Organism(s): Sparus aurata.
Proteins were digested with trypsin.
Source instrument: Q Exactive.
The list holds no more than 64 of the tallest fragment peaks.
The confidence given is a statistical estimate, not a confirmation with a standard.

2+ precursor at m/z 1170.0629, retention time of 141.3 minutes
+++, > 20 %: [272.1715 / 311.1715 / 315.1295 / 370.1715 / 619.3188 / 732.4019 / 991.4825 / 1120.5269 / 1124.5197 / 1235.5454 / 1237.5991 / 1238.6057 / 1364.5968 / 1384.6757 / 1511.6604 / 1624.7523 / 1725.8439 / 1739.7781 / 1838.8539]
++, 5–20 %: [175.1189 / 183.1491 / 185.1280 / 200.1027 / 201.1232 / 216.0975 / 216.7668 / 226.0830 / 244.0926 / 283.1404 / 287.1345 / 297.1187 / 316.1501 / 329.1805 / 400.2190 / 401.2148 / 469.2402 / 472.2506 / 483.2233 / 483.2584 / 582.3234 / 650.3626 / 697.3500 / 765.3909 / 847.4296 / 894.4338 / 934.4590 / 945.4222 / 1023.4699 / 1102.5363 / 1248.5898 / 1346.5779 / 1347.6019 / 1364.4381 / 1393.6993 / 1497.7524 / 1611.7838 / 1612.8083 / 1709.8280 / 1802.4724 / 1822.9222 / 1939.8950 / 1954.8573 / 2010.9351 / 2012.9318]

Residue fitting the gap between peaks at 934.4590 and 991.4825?
The separation is 57.0235, consistent with glycine (G) at residue mass 57.0215.

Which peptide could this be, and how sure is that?
LSQATVDLFEDEGSDLFAEPR (confidence 90%)

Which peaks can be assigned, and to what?
175.12 = y1, 272.17 = y2, 401.21 = y3, 472.25 = y4, 619.32 = y5, 732.40 = y6, 847.43 = y7, 934.46 = y8, 991.48 = y9, 1120.53 = y10, 1235.55 = y11, 1364.60 = y12, 1511.66 = y13, 1624.75 = y14, 1739.78 = y15, 1838.85 = y16, 1939.90 = y17, 2010.94 = y18, 201.12 = b2, 329.18 = b3, 400.22 = b4, 1346.58 = y12-H2O, 311.17 = b3-H2O, 483.26 = b5-H2O, 582.32 = b6-H2O, 697.35 = b7-H2O, 200.10 = int QA, 216.10 = int SQ, 287.13 = int SQA, 316.15 = int TVD

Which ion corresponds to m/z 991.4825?
mz=991.4825; ion=y9; description=the last 9 residues (GSDLFAEPR), charge 1+

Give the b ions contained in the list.
b2, b3 and b4.

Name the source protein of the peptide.
Sorting nexin-1 (SNX1, A0A671VPE9), residues 250 to 270.